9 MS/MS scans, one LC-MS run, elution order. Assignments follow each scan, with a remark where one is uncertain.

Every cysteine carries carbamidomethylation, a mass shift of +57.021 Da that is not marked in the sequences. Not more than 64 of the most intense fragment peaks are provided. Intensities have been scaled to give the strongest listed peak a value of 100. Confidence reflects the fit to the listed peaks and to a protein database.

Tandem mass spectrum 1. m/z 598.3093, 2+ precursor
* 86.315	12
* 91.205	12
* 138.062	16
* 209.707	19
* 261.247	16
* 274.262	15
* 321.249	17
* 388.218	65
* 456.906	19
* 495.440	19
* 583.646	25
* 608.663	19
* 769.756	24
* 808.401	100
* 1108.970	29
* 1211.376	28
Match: IYRPYDPSGK
ID confidence: tentative
Assigned peaks: [(388.218, "y4"), (808.401, "b6")]

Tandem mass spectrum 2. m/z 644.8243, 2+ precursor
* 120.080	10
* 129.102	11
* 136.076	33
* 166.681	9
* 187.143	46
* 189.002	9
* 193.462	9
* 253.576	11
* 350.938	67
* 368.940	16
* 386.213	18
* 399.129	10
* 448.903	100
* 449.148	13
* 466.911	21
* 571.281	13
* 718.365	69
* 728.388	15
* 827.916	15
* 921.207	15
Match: QSQNIFANPGGR
ID confidence: fairly confident
Modified residues: none
Share of listed intensity explained: 22%
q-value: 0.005
Assigned peaks: [(386.213, "y4"), (571.281, "b5"), (718.365, "b6"), (120.080, "Imm-F")]

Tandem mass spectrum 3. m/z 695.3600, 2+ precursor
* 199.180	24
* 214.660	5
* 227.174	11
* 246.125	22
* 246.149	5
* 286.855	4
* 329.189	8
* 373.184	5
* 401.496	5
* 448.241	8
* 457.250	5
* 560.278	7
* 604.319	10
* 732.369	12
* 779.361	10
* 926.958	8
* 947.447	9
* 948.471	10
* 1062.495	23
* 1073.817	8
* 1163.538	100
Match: ILTDNTQFQGPR
ID confidence: confident
Modified residues: none
Share of listed intensity explained: 68%
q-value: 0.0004
Assigned peaks: [(329.189, "y3"), (457.250, "y4"), (604.319, "y5"), (732.369, "y6"), (947.447, "y8"), (1062.495, "y9"), (1163.538, "y10"), (227.174, "b2"), (199.180, "a2")]

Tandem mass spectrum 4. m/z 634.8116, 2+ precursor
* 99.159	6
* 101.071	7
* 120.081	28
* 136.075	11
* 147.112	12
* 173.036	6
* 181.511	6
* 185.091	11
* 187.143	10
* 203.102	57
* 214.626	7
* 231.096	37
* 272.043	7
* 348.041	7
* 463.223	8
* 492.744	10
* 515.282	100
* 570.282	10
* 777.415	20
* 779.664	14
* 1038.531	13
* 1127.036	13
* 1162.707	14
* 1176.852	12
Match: TEGGFYVPAEAK
ID confidence: fairly confident
Modified residues: none
Share of listed intensity explained: 65%
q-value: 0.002
Assigned peaks: [(147.112, "y1"), (515.282, "y5"), (777.415, "y7"), (1038.531, "y10"), (231.096, "b2"), (203.102, "a2"), (120.081, "Imm-F"), (136.075, "Imm-Y")]

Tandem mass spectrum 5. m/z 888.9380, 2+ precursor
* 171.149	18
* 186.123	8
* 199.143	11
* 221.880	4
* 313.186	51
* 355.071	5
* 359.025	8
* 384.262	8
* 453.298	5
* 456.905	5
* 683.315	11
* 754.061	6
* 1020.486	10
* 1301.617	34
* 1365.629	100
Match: VVNVPTM(+15.99)GDSITEGDVK
ID confidence: fairly confident
Modified residues: oxidation on M7
Share of listed intensity explained: 82%
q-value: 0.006
Assigned peaks: [(1020.486, "y10"), (1365.629, "y13"), (683.315, "y13^2"), (199.143, "b2"), (313.186, "b3"), (1301.617, "y13-64"), (171.149, "a2")]

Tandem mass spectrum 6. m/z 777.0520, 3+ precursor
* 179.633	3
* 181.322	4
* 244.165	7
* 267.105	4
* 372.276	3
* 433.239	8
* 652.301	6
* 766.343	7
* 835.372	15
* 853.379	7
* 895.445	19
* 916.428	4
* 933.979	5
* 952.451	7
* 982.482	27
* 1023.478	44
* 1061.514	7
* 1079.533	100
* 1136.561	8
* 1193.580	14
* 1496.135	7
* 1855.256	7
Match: AHDSQINSVAINPSGEYIATGGK
ID confidence: fairly confident
Modified residues: none
Share of listed intensity explained: 86%
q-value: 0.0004
Assigned peaks: [(433.239, "y5"), (895.445, "y9"), (982.482, "y10"), (1079.533, "y11"), (1193.580, "y12"), (652.301, "b6"), (766.343, "b7"), (853.379, "b8"), (952.451, "b9"), (1023.478, "b10"), (1136.561, "b11"), (1061.514, "y11-18"), (835.372, "b8-18")]

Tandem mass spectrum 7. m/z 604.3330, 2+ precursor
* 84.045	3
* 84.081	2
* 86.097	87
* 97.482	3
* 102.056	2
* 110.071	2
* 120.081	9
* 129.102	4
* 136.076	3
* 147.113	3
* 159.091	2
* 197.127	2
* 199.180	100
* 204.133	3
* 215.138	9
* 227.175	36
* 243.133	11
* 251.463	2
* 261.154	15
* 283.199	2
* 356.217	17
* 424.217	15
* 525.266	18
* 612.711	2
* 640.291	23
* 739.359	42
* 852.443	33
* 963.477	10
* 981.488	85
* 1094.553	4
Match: LIEIVDTYGGK
ID confidence: confident
Modified residues: none
Share of listed intensity explained: 95%
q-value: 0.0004
Assigned peaks: [(147.113, "y1"), (204.133, "y2"), (261.154, "y3"), (424.217, "y4"), (525.266, "y5"), (640.291, "y6"), (739.359, "y7"), (852.443, "y8"), (981.488, "y9"), (227.175, "b2"), (356.217, "b3"), (129.102, "y1-18"), (963.477, "y9-18"), (199.180, "a2"), (215.138, "internal-IE-28"), (243.133, "internal-IE"), (84.045, "Imm-E-18"), (84.081, "Imm-K-17"), (86.097, "Imm-L/I"), (102.056, "Imm-E"), (136.076, "Imm-Y")]

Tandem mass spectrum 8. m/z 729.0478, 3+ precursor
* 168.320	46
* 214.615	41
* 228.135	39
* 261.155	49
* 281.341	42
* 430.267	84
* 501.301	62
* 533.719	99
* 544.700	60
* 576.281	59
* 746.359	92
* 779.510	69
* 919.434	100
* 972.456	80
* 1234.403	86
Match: LFHYANPEIEITQQAPSVK
ID confidence: fairly confident
Modified residues: none
Share of listed intensity explained: 36%
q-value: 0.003
Assigned peaks: [(430.267, "y4"), (501.301, "y5"), (261.155, "b2"), (746.359, "b6"), (972.456, "b8")]

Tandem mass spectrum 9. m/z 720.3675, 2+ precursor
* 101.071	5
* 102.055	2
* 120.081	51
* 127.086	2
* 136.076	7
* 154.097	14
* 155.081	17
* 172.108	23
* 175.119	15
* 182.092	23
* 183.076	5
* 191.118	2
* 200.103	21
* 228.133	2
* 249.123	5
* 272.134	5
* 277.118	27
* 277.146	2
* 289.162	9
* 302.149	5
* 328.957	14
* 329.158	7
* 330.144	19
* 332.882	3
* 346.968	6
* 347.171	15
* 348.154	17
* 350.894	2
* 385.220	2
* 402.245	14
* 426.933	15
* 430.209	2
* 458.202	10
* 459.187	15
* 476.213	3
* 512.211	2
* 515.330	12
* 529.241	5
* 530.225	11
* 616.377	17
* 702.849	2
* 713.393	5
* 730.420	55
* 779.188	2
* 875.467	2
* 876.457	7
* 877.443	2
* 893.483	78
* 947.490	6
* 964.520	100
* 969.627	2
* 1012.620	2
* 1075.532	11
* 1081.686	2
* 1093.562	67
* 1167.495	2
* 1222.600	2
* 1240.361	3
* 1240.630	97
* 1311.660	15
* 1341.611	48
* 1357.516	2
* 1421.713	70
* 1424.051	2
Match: QAFEAYNTLLNR
ID confidence: confident
Modified residues: none
Share of listed intensity explained: 77%
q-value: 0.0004
Assigned peaks: [(175.119, "y1"), (289.162, "y2"), (402.245, "y3"), (515.330, "y4"), (616.377, "y5"), (730.420, "y6"), (893.483, "y7"), (964.520, "y8"), (1093.562, "y9"), (1240.630, "y10"), (1311.660, "y11"), (200.103, "b2"), (347.171, "b3"), (476.213, "b4"), (272.134, "y2-17"), (385.220, "y3-17"), (713.393, "y6-17"), (875.467, "y7-18"), (876.457, "y7-17"), (947.490, "y8-17"), (182.092, "b2-18"), (183.076, "b2-17"), (329.158, "b3-18"), (330.144, "b3-17"), (458.202, "b4-18"), (459.187, "b4-17"), (529.241, "b5-18"), (530.225, "b5-17"), (101.071, "a1"), (172.108, "a2"), (228.133, "internal-LN"), (249.123, "internal-FE-28"), (277.118, "internal-FE"), (348.154, "internal-AFE"), (102.055, "Imm-E"), (120.081, "Imm-F"), (136.076, "Imm-Y")]

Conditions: Sample from Paramecium tetraurelia. Protein cleavage by trypsin. Measured on timsTOF Pro 2.